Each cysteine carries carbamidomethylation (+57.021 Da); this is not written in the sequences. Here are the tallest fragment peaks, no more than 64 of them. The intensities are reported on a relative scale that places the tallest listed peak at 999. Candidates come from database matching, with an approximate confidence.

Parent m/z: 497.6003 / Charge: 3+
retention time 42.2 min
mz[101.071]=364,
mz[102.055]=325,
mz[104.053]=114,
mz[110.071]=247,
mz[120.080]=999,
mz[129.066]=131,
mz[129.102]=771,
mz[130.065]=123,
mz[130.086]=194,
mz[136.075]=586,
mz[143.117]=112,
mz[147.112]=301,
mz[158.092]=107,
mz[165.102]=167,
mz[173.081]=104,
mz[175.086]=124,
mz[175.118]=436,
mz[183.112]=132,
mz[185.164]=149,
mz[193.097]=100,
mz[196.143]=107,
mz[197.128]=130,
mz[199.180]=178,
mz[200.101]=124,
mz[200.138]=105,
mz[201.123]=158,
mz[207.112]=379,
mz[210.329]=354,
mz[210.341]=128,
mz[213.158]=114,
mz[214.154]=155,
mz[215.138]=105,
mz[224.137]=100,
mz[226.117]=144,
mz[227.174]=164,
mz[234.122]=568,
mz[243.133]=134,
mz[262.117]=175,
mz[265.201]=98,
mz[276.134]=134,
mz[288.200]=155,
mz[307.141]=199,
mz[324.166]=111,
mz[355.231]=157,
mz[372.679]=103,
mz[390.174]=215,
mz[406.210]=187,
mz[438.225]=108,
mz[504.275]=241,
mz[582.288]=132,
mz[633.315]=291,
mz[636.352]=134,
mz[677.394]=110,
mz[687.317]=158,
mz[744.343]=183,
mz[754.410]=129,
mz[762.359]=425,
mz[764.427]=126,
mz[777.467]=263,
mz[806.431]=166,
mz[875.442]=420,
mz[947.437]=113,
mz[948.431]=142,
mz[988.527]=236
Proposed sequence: NFQLLIEEGGKDK
Chance of being right: 0.99
Elemental formula: C66H107N17O22
Mass error: +0.9 ppm
Matched intensity: 45%
Bond coverage: 8 of 12
Protein match: Major antigen-like (LOC116302482, A0A6P8ILJ0)
Residues: 2783-2795
Measured neutral mass: 1489.779 Da
Order not fixed by the main ion series: N1-F2, G9-D12
Matched peaks:
101.07 → imm(Q)
102.06 → imm(E)
120.08 → imm(F)
129.10 → y_1-H2O
130.09 → y_1-NH3
147.11 → y_1
234.12 → a_2
262.12 → b_2
355.23 → internal-QLL
372.68 → y_7-H2O++
390.17 → b_3
438.23 → y_8++
504.28 → y_5
633.32 → y_6
744.34 → y_7-H2O
762.36 → y_7
875.44 → y_8
988.53 → y_9

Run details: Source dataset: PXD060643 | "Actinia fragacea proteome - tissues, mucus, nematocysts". The material is from Actinia fragacea. Sample conditions: extract: SDT buffer protein extract, trypsin digest. enzyme=trypsin. Which instrument? Q Exactive HF.